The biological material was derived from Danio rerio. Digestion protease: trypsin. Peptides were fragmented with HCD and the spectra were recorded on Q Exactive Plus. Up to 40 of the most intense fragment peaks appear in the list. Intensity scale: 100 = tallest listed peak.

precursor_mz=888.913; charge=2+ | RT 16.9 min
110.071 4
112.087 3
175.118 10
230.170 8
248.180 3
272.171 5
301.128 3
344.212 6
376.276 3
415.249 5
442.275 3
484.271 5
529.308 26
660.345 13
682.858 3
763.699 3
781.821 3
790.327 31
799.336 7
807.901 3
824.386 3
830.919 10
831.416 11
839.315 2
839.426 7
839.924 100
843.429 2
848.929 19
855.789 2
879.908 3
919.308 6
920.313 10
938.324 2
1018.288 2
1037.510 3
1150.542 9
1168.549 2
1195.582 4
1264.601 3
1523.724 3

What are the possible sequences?
(tmt)-NAS(ph)ASGHQADSPLGR, probability 98%

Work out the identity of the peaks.
175.12 y1; 442.28 y4; 529.31 y5; 843.43 y8; 1037.51 y10; 1195.58 y12; 344.21 b1; 415.25 b2; 1264.60 y13-98; 484.27 b3-98; 1150.54 b10-98; 839.92 prec-98(2+); 879.91 prec-18(2+); 110.07 Imm-H; 112.09 Imm-R-17; 230.17 whole tag

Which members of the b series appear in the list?
b1 and b2.

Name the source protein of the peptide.
FERM, ARHGEF and pleckstrin domain-containing protein 1 (farp1, A0A8M6Z6P5), residues 395 to 409.